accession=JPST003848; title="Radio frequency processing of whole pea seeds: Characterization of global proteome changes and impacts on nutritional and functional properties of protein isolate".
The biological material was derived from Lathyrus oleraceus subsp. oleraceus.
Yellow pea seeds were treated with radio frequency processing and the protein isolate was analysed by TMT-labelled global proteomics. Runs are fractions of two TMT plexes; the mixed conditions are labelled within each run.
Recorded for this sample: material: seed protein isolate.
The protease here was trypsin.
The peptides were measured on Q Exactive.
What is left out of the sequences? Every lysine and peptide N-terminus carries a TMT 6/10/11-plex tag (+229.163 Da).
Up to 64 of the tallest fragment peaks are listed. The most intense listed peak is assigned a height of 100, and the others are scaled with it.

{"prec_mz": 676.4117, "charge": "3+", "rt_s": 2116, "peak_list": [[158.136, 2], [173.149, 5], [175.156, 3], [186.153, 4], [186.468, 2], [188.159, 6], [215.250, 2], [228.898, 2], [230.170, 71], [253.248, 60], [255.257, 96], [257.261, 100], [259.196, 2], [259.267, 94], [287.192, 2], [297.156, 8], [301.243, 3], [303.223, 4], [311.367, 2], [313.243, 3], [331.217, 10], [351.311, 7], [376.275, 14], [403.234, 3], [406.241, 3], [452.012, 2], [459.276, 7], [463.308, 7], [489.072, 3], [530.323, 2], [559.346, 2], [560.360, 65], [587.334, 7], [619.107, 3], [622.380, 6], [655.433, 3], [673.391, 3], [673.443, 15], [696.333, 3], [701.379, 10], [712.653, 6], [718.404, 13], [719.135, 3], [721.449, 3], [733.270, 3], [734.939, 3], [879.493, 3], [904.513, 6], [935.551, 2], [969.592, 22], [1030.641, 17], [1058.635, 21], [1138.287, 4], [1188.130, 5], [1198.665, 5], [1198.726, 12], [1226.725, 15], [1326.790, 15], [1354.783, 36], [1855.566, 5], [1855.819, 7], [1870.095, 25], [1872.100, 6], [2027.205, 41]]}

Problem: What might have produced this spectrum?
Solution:
1. TQQNKPAQLPSK (very strong, 99%)

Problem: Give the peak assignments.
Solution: 376.275 is y1, 463.308 is y2, 560.360 is y3, 673.443 is y4, 969.592 is y7, 331.217 is b1, 459.276 is b2, 587.334 is b3, 701.379 is b4, 1058.635 is b5, 1226.725 is b7, 1354.783 is b8, 655.433 is y4-H2O, 303.223 is a1, 1030.641 is a5, 1198.726 is a7, 1326.790 is a8, 297.156 is int(PAQ), 230.170 is cleaved tag

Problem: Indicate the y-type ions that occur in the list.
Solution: y1, y2, y3, y4 and y7.